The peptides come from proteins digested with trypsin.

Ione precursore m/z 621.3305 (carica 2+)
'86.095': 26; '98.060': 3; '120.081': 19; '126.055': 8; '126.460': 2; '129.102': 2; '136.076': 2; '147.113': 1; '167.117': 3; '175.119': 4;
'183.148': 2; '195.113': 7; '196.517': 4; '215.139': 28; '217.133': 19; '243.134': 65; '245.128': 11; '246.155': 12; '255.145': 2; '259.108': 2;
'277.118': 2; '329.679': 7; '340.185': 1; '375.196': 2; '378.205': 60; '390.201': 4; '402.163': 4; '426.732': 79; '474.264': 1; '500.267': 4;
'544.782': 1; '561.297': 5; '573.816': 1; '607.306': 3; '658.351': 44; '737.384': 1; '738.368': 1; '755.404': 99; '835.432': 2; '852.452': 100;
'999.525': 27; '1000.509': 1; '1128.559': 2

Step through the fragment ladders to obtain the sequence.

Taking the precursor at m/z 621.3305 with its charge of 2+, we get a neutral mass of 1240.646 Da.

y series, C-terminal residue first, counted from water plus a proton (19.018):
y1 175.119: +156.101 = R
y2 246.155: +71.036 = A
y3 375.196: +129.041 = E
y4 474.264: +99.068 = V
y5 561.297: +87.033 = S
y6 658.351: +97.054 = P
y7 755.404: +97.053 = P
y8 852.452: +97.048 = P
y9 999.525: +147.073 = F
y10 1128.559: +129.034 = E
Remainder from the last y ion to MH+: 113.09 = L/I

b ions: N-terminus first, starting mass one proton (1.007):
b2 243.134: +242.127 = tentatively E + L/I, or K + N, order unknown
b3 390.201: +147.067 = F

We match the spectrum to IEFPPPSVEAR, calculated mass 1240.645 Da. The steps do not tell L from I, so the letters chosen there are not shown by the ladders.

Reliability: very high, 99%
Ions assigned: [(86.095, "imm. L/I"), (120.081, "imm. F"), (167.117, "internal PP-CO"), (175.119, "y1"), (195.113, "internal PP"), (215.139, "a2"), (217.133, "internal FP-CO"), (243.134, "b2"), (245.128, "internal FP"), (246.155, "y2"), (259.108, "internal EF-H2O"), (277.118, "internal EF"), (329.679, "y6²⁺"), (375.196, "y3"), (378.205, "y7²⁺"), (390.201, "b3"), (426.732, "y8²⁺"), (474.264, "y4"), (500.267, "y9²⁺"), (561.297, "y5"), (607.306, "internal PPPSVE"), (658.351, "y6"), (755.404, "y7"), (835.432, "y8-NH3"), (852.452, "y8"), (999.525, "y9"), (1128.559, "y10")]